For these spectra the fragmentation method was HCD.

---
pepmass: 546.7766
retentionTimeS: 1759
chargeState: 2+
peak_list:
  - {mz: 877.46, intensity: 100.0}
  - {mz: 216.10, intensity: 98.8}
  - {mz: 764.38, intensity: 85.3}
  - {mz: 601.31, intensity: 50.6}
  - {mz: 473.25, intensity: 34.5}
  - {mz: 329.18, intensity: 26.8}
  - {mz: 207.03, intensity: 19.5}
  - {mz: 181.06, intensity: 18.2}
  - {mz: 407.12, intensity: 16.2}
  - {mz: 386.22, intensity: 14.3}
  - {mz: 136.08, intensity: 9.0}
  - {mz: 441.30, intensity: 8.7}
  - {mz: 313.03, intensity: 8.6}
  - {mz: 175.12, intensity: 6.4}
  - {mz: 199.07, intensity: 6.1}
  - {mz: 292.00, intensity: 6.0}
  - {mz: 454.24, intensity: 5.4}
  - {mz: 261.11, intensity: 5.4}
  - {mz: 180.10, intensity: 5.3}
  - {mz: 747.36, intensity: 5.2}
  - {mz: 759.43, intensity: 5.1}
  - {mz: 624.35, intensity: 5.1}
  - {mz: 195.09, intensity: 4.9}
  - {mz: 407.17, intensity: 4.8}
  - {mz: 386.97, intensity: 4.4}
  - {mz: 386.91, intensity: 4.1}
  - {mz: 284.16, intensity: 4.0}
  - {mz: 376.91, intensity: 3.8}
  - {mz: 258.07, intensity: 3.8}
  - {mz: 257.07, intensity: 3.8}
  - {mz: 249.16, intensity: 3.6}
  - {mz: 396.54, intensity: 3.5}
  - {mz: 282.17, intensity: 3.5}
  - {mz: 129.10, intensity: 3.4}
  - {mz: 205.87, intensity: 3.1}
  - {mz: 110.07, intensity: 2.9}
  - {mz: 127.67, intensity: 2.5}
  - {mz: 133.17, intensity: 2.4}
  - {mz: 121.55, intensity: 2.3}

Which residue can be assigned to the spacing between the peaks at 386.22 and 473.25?
Spacing 87.03 -> serine (S), residue mass 87.03.

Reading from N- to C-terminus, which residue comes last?
R (arginine).

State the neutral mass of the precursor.
1091.539 Da = 2 × (m/z − 1.00728).

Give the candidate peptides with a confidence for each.
SQLYQSPNR (0.90)

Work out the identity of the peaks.
y1 +R (175.12), y3 +PN (386.22), y4 +S (473.25), y5 +Q (601.31), y6 +Y (764.38), y7 +L (877.46), b2 +SQ (216.10), b3 +L (329.18), b2-NH3 (199.07), imm(Y) (136.08)